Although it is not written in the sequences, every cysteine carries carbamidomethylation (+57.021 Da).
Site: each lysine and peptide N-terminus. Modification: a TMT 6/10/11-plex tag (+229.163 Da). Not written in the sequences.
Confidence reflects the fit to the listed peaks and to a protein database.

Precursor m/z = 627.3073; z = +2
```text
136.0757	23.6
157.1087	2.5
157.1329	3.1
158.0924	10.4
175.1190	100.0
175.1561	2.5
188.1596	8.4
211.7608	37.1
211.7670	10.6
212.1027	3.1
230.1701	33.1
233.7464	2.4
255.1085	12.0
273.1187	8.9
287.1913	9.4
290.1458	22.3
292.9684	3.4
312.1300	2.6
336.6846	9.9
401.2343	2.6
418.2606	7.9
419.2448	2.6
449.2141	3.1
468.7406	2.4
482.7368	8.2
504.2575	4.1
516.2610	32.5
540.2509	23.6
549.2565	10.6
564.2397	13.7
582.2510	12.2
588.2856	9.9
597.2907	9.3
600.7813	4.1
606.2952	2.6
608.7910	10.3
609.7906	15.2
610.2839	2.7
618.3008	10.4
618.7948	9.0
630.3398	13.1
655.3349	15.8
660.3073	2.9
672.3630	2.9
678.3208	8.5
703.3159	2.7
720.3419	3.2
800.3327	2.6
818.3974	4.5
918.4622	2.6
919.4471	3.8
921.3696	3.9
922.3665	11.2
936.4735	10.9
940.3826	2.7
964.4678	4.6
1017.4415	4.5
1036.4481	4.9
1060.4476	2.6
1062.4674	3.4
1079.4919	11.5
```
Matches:
  GGGDRYEDR [almost certain, 99%]
PTMs: only the fixed ones
Bonds covered: 6 of 8
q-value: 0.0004
Protein's organism: Mus musculus
Residues the ladder does not order: Y6-E7
Peak annotations:
- y1+, 175.1190
- y2+, 290.1458
- y4+, 582.2510
- b1+, 287.1913
- b3+, 401.2343
- b4+, 516.2610
- b5+, 672.3630
- b5++, 336.6846
- b7+, 964.4678
- b7++, 482.7368
- b8+, 1079.4919
- b8++, 540.2509
- y1-H2O+, 157.1087
- y1-NH3+, 158.0924
- y2-NH3+, 273.1187
- y4-H2O+, 564.2397
- y5-H2O+, 720.3419
- b5-NH3+, 655.3349
- b6-NH3+, 818.3974
- b8-NH3+, 1062.4674
- a7+, 936.4735
- prec-H2O++, 618.3008
- prec-NH3++, 618.7948
- RYE internal, 449.2141
- imm Y, 136.0757
- tag ion, 230.1701

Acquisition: Source species: Mus musculus. Sample conditions: material: liver. The proteins underwent trypsin digestion. Acquisition instrument: Q Exactive HF.